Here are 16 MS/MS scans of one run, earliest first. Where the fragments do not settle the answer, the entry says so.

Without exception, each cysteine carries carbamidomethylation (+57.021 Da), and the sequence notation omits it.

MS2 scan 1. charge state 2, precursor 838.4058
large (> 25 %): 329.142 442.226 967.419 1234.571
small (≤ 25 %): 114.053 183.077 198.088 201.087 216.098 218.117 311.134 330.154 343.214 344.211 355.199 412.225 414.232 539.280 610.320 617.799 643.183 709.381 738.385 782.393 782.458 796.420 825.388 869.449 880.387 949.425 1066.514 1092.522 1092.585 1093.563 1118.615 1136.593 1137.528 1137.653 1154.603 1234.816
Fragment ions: 343.214 -> y3 +PAR; 880.387 -> y8; 967.419 -> y9 +S; 1066.514 -> y10 +V; 1137.528 -> y11 +A; 1234.571 -> y12 +P; 617.799 -> y12^2; 114.053 -> b1 +[Acetyl]-A; 201.087 -> b2 +S; 329.142 -> b3 +Q; 442.226 -> b4 +I; 539.280 -> b5 +P; 610.320 -> b6 +A; 709.381 -> b7 +V; 796.420 -> b8 +S; 412.225 -> y4-H3PO4; 869.449 -> y9-H3PO4; 949.425 -> y9-H2O; 1136.593 -> y12-H3PO4; 183.077 -> b2-H2O; 311.134 -> b3-H2O; 414.232 -> a4; 198.088 -> internal-SQ-H2O; 216.098 -> internal-SQ; 355.199 -> internal-PAVS
Peptide call: [Acetyl]-ASQIPAVSPATTS[Phospho]PAR
Est. probability: 95%

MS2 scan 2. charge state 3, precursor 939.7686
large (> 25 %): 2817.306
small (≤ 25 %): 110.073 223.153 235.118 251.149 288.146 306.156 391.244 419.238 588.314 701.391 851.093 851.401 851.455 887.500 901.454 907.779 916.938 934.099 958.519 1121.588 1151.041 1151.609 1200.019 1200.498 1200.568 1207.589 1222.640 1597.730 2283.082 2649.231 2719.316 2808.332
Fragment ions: 1200.019 -> y22^2; 2649.231 -> y24 +HL; 306.156 -> b3 +APH; 419.238 -> b4 +L; 588.314 -> y6-H3PO4; 701.391 -> y7-H3PO4; 887.500 -> y9-H3PO4; 958.519 -> y10-H3PO4; 1121.588 -> y11-H3PO4; 1222.640 -> y12-H3PO4; 1151.041 -> y22-H3PO4^2; 1207.589 -> y23-H3PO4^2; 288.146 -> b3-H2O; 391.244 -> a4; 934.099 -> prec-NH3^3; 2817.306 -> prec; 110.073 -> H immonium
Peptide call: APHLPGNQNNESTHTYASVIGSSLS[Phospho]R
Est. probability: 30%
Alternative assignments: APHLPGNQNNESTHTYASVIGSS[Phospho]LSR (prob. 30%); APHLPGNQNNESTHTYASVIGS[Phospho]SLSR (prob. 30%)
The doubt is over which residue is modified.

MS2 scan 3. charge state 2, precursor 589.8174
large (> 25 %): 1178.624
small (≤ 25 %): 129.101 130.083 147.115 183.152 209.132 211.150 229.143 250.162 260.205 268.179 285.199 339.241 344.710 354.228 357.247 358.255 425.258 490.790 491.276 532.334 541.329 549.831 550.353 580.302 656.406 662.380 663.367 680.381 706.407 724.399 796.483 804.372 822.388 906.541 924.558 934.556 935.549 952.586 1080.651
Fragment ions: 147.115 -> y1 +K; 357.247 -> y3 +PI; 656.406 -> y6 +PTT; 285.199 -> b2 +KR; 822.388 -> b7; 129.101 -> y1-H2O; 339.241 -> y3-H2O; 541.329 -> y5-H2O; 268.179 -> b2-NH3; 354.228 -> b3-H3PO4; 425.258 -> b4-H3PO4; 724.399 -> b7-H3PO4; 804.372 -> b7-H2O; 934.556 -> b9-H3PO4; 1178.624 -> prec
Peptide call: KRS[Phospho]APTTPIK
Est. probability: 95%

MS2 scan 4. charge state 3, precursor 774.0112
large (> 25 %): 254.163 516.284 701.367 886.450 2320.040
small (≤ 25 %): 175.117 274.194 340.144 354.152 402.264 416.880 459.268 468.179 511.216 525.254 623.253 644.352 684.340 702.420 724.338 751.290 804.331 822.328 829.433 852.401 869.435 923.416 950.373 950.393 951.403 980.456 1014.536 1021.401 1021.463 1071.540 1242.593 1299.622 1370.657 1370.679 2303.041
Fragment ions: 175.117 -> y1 +R; 459.268 -> y5; 516.284 -> y6 +G; 644.352 -> y7 +Q; 701.367 -> y8 +G; 829.433 -> y9 +Q; 886.450 -> y10 +G; 1071.540 -> y12 +GQ; 1242.593 -> y15 +GGG; 1299.622 -> y16 +G; 1370.657 -> y17 +A; 254.163 -> b2 +RP; 751.290 -> b6; 822.328 -> b7 +A; 950.373 -> b8 +Q; 1021.401 -> b9 +A; 511.216 -> b9^2; 684.340 -> y8-NH3; 869.435 -> y10-NH3; 724.338 -> b7-H3PO4; 852.401 -> b8-H3PO4; 923.416 -> b9-H3PO4; 980.456 -> b10-H3PO4; 2320.040 -> prec
Peptide call: RPS[Phospho]SDQAQAGGGGGQGQGQGGGAVR
Est. probability: 50%
Alternative assignments: RPSS[Phospho]DQAQAGGGGGQGQGQGGGAVR (prob. 50%)
The doubt is over which residue is modified.

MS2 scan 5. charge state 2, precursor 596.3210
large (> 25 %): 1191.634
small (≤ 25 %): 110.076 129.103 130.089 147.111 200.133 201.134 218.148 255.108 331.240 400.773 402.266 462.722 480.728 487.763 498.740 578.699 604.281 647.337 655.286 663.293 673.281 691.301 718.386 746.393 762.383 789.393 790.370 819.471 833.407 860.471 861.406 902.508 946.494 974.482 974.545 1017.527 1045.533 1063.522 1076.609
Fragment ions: 147.111 -> y1 +K; 218.148 -> y2 +A; 331.240 -> y3 +I; 402.266 -> y4 +A; 819.471 -> y9; 1076.609 -> y11 +RT; 604.281 -> b6; 691.301 -> b7 +S; 790.370 -> b8 +V; 861.406 -> b9 +A; 974.482 -> b10 +I; 1045.533 -> b11 +A; 129.103 -> y1-H2O; 130.089 -> y1-NH3; 902.508 -> y10-H2O; 255.108 -> b2-NH3; 673.281 -> b7-H2O; 833.407 -> a9; 946.494 -> a10; 1017.527 -> a11; 1191.634 -> prec
Peptide call: DRTGSSSVAIAK
Est. probability: 99%

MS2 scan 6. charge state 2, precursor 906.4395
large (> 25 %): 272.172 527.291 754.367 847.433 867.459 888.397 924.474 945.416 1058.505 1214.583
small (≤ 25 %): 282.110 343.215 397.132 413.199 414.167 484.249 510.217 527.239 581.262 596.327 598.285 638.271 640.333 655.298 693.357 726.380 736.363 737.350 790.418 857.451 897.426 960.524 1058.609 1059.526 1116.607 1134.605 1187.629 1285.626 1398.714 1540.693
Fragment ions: 272.172 -> y2 +PR; 343.215 -> y3 +A; 527.291 -> y5 +PS; 888.397 -> y8 +PPS[Phospho]; 945.416 -> y9 +G; 1058.505 -> y10 +L; 1214.583 -> y12 +GV; 1285.626 -> y13 +A; 1398.714 -> y14 +L; 414.167 -> b4; 527.239 -> b5 +L; 598.285 -> b6 +A; 655.298 -> b7 +G; 754.367 -> b8 +V; 867.459 -> b9 +L; 924.474 -> b10 +G; 1540.693 -> b16; 693.357 -> y7-H3PO4; 790.418 -> y8-H3PO4; 847.433 -> y9-H3PO4; 960.524 -> y10-H3PO4; 1116.607 -> y12-H3PO4; 282.110 -> b3-NH3; 397.132 -> b4-NH3; 510.217 -> b5-NH3; 581.262 -> b6-NH3; 638.271 -> b7-NH3; 736.363 -> b8-H2O; 737.350 -> b8-NH3; 726.380 -> a8; 857.451 -> prec-H3PO4^2; 897.426 -> prec-H2O^2; 413.199 -> internal-PSDL
Peptide call: NPSDLAGVLGPPS[Phospho]PSAPR
Est. probability: 98%

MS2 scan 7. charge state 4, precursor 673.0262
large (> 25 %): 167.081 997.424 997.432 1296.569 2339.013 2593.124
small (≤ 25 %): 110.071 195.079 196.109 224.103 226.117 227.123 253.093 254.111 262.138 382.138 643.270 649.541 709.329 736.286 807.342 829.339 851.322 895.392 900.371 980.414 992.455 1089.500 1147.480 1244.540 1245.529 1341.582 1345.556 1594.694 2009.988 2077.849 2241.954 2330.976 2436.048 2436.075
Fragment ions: 262.138 -> y2 +DK; 643.270 -> y5 +HED; 829.339 -> y7 +AD; 900.371 -> y8 +A; 997.424 -> y9 +P; 254.111 -> b3-H3PO4; 1594.694 -> b15-H3PO4; 382.138 -> internal-DHE; 709.329 -> internal-PQDRPD; 110.071 -> H immonium
Peptide call: SS[Phospho]PPPPQDRPDADHDPAADHEDDK
Est. probability: 70%
Alternative assignments: S[Phospho]SPPPPQDRPDADHDPAADHEDDK (prob. 20%)
The doubt is over which residue is modified.

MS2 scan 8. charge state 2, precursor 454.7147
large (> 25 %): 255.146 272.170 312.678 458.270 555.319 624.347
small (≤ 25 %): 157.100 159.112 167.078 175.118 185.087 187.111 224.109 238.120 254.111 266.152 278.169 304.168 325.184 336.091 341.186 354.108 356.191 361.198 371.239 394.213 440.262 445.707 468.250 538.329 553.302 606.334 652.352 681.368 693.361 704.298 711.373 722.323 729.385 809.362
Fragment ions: 175.118 -> y1 +R; 272.170 -> y2 +P; 371.239 -> y3 +V; 458.270 -> y4 +S; 555.319 -> y5 +P; 278.169 -> y5^2; 722.323 -> y6 +S[Phospho]; 809.362 -> y7 +S; 187.111 -> b2 +VS; 354.108 -> b3 +S[Phospho]; 255.146 -> y2-NH3; 440.262 -> y4-H2O; 624.347 -> y6-H3PO4; 312.678 -> y6-H3PO4^2; 711.373 -> y7-H3PO4; 356.191 -> y7-H3PO4^2; 336.091 -> b3-H2O; 159.112 -> a2; 445.707 -> prec-H2O^2
Peptide call: VSS[Phospho]PSVPR
Est. probability: 99%

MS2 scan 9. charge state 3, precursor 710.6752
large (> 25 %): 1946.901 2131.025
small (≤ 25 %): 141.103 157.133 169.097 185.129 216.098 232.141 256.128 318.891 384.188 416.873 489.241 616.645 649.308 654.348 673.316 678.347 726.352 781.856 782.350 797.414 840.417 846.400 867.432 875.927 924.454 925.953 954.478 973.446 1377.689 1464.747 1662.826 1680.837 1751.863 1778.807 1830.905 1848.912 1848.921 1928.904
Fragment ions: 232.141 -> y2 +GR; 489.241 -> y4 +QE; 781.856 -> y14^2; 973.446 -> y18^2; 185.129 -> b2 +IA; 726.352 -> y7-H3PO4; 1377.689 -> y13-H3PO4; 840.417 -> y16-H3PO4^2; 875.927 -> y17-H3PO4^2; 924.454 -> y18-H3PO4^2; 157.133 -> a2
Peptide call: IAPASQSASSLHRPAS[Phospho]QEGR
Est. probability: 85%

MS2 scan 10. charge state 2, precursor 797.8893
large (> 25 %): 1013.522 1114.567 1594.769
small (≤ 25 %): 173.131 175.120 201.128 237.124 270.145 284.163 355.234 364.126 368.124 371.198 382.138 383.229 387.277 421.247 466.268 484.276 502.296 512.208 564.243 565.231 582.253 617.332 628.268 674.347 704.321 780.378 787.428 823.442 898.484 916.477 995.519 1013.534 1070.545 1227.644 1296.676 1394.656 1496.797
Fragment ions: 175.120 -> y1 +R; 387.277 -> y3 +IV; 502.296 -> y4 +D; 617.332 -> y5 +D; 674.347 -> y6 +G; 787.428 -> y7 +I; 916.477 -> y8 +E; 1013.522 -> y9 +P; 1114.567 -> y10 +T; 1227.644 -> y11 +I; 1394.656 -> y12 +S[Phospho]; 368.124 -> b3 +SIS[Phospho]; 582.253 -> b5 +IT; 1296.676 -> y12-H3PO4; 270.145 -> b3-H3PO4; 383.229 -> b4-H3PO4; 484.276 -> b5-H3PO4; 564.243 -> b5-H2O; 823.442 -> b8-H3PO4; 995.519 -> b10-H3PO4; 173.131 -> a2; 1594.769 -> prec; 364.126 -> internal-S[Phospho]IT-H2O; 382.138 -> internal-S[Phospho]IT
Peptide call: SIS[Phospho]ITPEIGDDIVR
Est. probability: 95%

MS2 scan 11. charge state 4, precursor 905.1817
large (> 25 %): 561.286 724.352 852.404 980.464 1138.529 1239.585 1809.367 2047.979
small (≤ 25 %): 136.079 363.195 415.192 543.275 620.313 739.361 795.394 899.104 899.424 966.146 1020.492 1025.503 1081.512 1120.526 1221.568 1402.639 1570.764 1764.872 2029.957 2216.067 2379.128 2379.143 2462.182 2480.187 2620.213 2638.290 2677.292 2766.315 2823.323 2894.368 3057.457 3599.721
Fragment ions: 561.286 -> y5; 724.352 -> y6 +Y; 795.394 -> y7 +A; 852.404 -> y8 +G; 980.464 -> y10 +GA; 1081.512 -> y11 +T; 1138.529 -> y12 +G; 1239.585 -> y13 +T; 1402.639 -> y14 +Y; 1570.764 -> y16 +PA; 1764.872 -> b18; 2047.979 -> b21 +PAD; 2216.067 -> b23 +PA; 739.361 -> b23^3; 2379.128 -> b24 +Y; 2480.187 -> b25 +T; 2638.290 -> b27 +GT; 899.104 -> b28^3 +G; 2766.315 -> b29 +A; 2823.323 -> b30 +G; 2894.368 -> b31 +A; 3057.457 -> b32 +Y; 543.275 -> y5-H2O; 1120.526 -> y12-H2O; 1221.568 -> y13-H2O; 2029.957 -> b21-H2O; 2462.182 -> b25-H2O; 2620.213 -> b27-H2O; 2677.292 -> b28-H2O; 1809.367 -> prec^2; 136.079 -> Y immonium
Peptide call: HGTAHTGPHGHHRPAAAAPADPAYTGTGAGAYPTTDK
Est. probability: 90%

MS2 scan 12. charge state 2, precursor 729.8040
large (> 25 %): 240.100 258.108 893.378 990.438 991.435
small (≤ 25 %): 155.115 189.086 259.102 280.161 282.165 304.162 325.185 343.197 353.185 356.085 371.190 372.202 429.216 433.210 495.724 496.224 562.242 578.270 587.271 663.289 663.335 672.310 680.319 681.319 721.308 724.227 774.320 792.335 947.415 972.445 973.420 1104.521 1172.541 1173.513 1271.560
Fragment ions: 304.162 -> y2 +ER; 433.210 -> y3 +E; 562.242 -> y4 +E; 663.289 -> y5 +T; 792.335 -> y6 +E; 893.378 -> y7 +T; 990.438 -> y8 +P; 495.724 -> y8^2; 189.086 -> b2 +TS; 356.085 -> b3 +S[Phospho]; 774.320 -> y6-H2O; 972.445 -> y8-H2O; 973.420 -> y8-NH3; 1172.541 -> y10-H3PO4; 258.108 -> b3-H3PO4; 371.190 -> b4-H3PO4
Peptide call: TSS[Phospho]LPTETEEER
Est. probability: 98%

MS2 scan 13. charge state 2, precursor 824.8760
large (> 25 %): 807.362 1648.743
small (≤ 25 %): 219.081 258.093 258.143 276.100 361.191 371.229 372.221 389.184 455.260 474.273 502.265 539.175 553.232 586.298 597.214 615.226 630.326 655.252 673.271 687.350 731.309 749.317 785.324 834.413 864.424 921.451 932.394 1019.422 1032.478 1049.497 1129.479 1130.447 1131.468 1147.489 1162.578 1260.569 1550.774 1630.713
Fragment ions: 372.221 -> y3 +PQK; 553.232 -> y4 +T[Phospho]; 785.324 -> y6 +TM; 932.394 -> y7 +F; 1019.422 -> y8 +S; 1147.489 -> y9 +Q; 1260.569 -> y10 +L; 219.081 -> b2 +MS; 276.100 -> b3 +G; 389.184 -> b4 +L; 502.265 -> b5 +L; 630.326 -> b6 +Q; 864.424 -> b8 +SF; 258.143 -> y2-NH3; 455.260 -> y4-H3PO4; 586.298 -> y5-H3PO4; 687.350 -> y6-H3PO4; 834.413 -> y7-H3PO4; 921.451 -> y8-H3PO4; 1049.497 -> y9-H3PO4; 1129.479 -> y9-H2O; 1130.447 -> y9-NH3; 1162.578 -> y10-H3PO4; 258.093 -> b3-H2O; 361.191 -> a4; 474.273 -> a5; 1648.743 -> prec; 371.229 -> internal-SGLL
Peptide call: MSGLLQSFTMT[Phospho]PQK
Est. probability: 99%

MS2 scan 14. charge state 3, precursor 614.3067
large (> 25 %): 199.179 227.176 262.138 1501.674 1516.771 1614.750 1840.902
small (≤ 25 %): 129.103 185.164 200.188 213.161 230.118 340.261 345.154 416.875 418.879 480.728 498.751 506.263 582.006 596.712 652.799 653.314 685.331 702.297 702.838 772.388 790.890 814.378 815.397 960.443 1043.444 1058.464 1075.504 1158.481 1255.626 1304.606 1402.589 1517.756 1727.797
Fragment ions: 262.138 -> y2 +DK; 1058.464 -> y8; 1402.589 -> y11 +TQD; 1501.674 -> y12 +V; 1614.750 -> y13 +I; 1727.797 -> y14 +I; 227.176 -> b2 +LI; 340.261 -> b3 +I; 129.103 -> y1-H2O; 1075.504 -> y9-H3PO4; 1304.606 -> y11-H3PO4; 652.799 -> y11-H3PO4^2; 1516.771 -> y13-H3PO4; 199.179 -> a2; 1840.902 -> prec; 185.164 -> internal-IV-CO; 213.161 -> internal-IV
Peptide call: LIIVTQDTRS[Phospho]EKDDK
Est. probability: 75%
Alternative assignments: LIIVTQDT[Phospho]RSEKDDK (prob. 20%)
The doubt is over which residue is modified.

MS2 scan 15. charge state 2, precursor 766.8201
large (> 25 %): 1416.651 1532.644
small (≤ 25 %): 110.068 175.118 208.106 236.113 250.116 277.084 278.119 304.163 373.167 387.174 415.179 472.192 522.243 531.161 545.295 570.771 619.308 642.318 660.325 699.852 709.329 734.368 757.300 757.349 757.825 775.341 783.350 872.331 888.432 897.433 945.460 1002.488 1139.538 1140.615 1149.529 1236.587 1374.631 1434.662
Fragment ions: 175.118 -> y1 +R; 304.163 -> y2 +E; 545.295 -> y4 +QI; 660.325 -> y5 +D; 888.432 -> y7 +LD; 945.460 -> y8 +G; 1002.488 -> y9 +G; 1139.538 -> y10 +H; 1236.587 -> y11 +P; 531.161 -> b4; 642.318 -> y5-H2O; 757.349 -> y6-H2O; 775.341 -> b8-H3PO4; 757.825 -> prec-H2O^2
Peptide call: [Acetyl]-SS[Phospho]PHGGLDDQIER
Est. probability: 55%
Alternative assignments: [Acetyl]-S[Phospho]SPHGGLDDQIER (prob. 45%)
The doubt is over which residue is modified.

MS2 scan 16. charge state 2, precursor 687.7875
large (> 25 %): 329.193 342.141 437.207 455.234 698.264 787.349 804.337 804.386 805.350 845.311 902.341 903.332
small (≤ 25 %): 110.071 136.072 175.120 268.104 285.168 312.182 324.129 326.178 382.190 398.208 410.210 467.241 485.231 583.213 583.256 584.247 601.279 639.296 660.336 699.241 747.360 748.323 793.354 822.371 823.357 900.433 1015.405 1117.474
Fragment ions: 175.120 -> y1 +R; 329.193 -> y3 +PG; 583.213 -> y5 +SS[Phospho]; 698.264 -> y6 +D; 845.311 -> y7 +F; 902.341 -> y8 +G; 1015.405 -> y9 +L; 398.208 -> y4-H3PO4; 342.141 -> b5-H2O; 455.234 -> b6-H2O
Peptide call: GGGSTLGFDSS[Phospho]PGR
Est. probability: 80%
Alternative assignments: GGGSTLGFDS[Phospho]SPGR (prob. 15%)
The doubt is over which residue is modified.

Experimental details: Enzymatic digestion was performed using trypsin. Instrument: TripleTOF 5600.